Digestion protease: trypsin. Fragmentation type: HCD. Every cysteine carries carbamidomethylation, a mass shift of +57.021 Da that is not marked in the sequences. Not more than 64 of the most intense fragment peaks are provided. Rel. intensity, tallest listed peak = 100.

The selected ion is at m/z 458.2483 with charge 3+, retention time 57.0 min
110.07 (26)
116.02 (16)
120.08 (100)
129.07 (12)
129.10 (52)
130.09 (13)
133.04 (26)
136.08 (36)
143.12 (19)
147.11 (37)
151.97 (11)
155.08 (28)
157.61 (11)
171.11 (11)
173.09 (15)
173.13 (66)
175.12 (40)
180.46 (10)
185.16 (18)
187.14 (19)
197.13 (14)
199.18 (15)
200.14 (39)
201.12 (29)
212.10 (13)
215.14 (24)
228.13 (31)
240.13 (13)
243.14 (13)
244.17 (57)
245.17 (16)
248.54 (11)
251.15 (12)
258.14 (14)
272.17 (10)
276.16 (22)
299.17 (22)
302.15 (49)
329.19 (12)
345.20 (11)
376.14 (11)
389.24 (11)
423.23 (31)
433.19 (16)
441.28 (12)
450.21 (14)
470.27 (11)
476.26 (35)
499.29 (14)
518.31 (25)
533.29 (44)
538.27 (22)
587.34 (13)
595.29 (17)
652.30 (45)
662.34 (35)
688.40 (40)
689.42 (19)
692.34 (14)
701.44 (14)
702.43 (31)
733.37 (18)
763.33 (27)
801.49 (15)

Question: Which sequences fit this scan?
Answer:
1. INAVELAEGSLEK	almost certain, 99%

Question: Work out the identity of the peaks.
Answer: 147.11 is y1+; 276.16 is y2+; 389.24 is y3+; 476.26 is y4+; 533.29 is y5+; 662.34 is y6+; 733.37 is y7+; 228.13 is b2+; 299.17 is b3+; 129.10 is y1-H2O+; 130.09 is y1-NH3+; 258.14 is y2-H2O+; 200.14 is a2+

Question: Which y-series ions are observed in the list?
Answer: y1, y2, y3, y4, y5, y6 and y7.